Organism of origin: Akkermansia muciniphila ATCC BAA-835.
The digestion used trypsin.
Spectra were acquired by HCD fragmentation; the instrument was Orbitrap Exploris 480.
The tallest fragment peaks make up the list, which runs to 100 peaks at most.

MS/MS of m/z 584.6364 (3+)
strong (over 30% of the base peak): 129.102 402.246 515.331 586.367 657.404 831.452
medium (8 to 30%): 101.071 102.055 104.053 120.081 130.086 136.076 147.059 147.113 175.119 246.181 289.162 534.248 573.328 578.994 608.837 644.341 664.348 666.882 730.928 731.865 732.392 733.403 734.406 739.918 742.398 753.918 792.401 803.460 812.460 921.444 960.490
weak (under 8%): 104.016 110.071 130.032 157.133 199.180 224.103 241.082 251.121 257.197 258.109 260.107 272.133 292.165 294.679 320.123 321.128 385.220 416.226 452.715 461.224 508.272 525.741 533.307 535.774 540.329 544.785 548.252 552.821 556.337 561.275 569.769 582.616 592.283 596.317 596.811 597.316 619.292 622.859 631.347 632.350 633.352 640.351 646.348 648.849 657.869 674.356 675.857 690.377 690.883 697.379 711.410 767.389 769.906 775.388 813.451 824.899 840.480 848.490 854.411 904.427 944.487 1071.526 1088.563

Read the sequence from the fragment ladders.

Charge 3+ and m/z 584.6364 put the neutral mass of the precursor at 1750.887 Da.

Series: y; read from: C-terminus; start: water plus a proton (19.018):
y1 175.119: +156.101 = R
y2 289.162: +114.043 = N
y3 402.246: +113.084 = L/I
y4 515.331: +113.085 = L/I
y5 586.367: +71.036 = A
y6 657.404: +71.037 = A
y 831.452: +174.048 = a gap that may be A + C, or S + S (this step gives no order)
y 960.490: +129.038 = E
y 1088.563: +128.073 = Q
Beyond the last y ion, up to the whole peptide (MH+): 663.33 = an unresolved gap

b series, read from the N-terminus, beginning at a proton (1.007):
b2 257.197: +256.190 = perhaps K + K
b4 533.307: +276.110 = a gap that may be E + F (this step gives no order)
b5 664.348: +131.041 = M
b6 792.401: +128.053 = Q
b7 921.444: +129.043 = E

These singly charged ions give only part of the sequence: [256.190][276.110]MQE[174.048]AALLNR. Mass does not tell L from I, so L stands for either.

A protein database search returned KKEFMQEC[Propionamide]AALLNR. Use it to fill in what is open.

KK weighs 256.190, for the gap of 256.190.
EF weighs 276.111, for the gap of 276.110.
C[Propionamide] weighs 174.046, for the gap of 174.048.
The peptide's calculated mass is 1750.886 Da.

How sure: fairly confident
Fragment annotation: 175.119: y1, 289.162: y2, 402.246: y3, 515.331: y4, 586.367: y5, 657.404: y6, 831.452: y7, 416.226: y7^2, 960.490: y8, 1088.563: y9, 544.785: y9^2, 257.197: b2, 129.102: b2^2, 533.307: b4, 664.348: b5, 792.401: b6, 921.444: b7, 461.224: b7^2, 548.252: b8^2, 619.292: b10^2, 272.133: y2-NH3, 385.220: y3-NH3, 1071.526: y9-NH3, 535.774: y9-H2O^2, 775.388: b6-NH3, 904.427: b7-NH3, 452.715: b7-NH3^2, 258.109: internal-QE, 260.107: internal-MQ, 101.071: imm(Q), 102.055: imm(E), 104.053: imm(M), 120.081: imm(F)